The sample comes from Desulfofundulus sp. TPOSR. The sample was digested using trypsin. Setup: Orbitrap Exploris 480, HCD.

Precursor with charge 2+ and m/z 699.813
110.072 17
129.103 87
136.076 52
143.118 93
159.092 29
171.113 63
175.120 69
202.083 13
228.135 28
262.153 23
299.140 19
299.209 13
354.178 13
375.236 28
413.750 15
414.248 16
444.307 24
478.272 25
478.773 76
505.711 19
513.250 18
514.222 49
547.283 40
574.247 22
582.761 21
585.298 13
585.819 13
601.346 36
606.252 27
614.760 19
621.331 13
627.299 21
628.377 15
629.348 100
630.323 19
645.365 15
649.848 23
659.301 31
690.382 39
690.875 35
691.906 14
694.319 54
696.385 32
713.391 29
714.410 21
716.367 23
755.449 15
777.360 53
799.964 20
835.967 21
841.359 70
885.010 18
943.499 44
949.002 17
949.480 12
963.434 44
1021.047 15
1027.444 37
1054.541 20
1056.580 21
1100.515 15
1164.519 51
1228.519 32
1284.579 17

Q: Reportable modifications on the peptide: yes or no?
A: Yes; oxidation on M6 and oxidation on M7.

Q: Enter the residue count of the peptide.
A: 12 residues in total.

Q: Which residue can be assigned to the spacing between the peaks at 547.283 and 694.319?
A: gap=147.036; residue=methionine (M) with oxidation; residue mass=147.035

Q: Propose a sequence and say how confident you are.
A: AVSNWM(ox)M(ox)GDLSR
Chance of being right: 99%
Could also be: none close

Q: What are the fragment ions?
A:
- 143.118: a2
- 159.092: imm W
- 171.113: b2
- 175.120: y1
- 262.153: y2
- 354.178: b4-H2O
- 375.236: y3
- 505.711: y8-NH3++
- 514.222: y8++
- 547.283: y5
- 582.761: y10-CH4SO++
- 606.252: y10-NH3++
- 614.760: y10++
- 630.323: y6-CH4SO
- 694.319: y6
- 777.360: y7-CH4SO
- 841.359: y7
- 963.434: y8-CH4SO
- 1027.444: y8
- 1164.519: y10-CH4SO
- 1228.519: y10

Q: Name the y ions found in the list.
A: y1, y2, y3, y5, y6, y7, y8 and y10.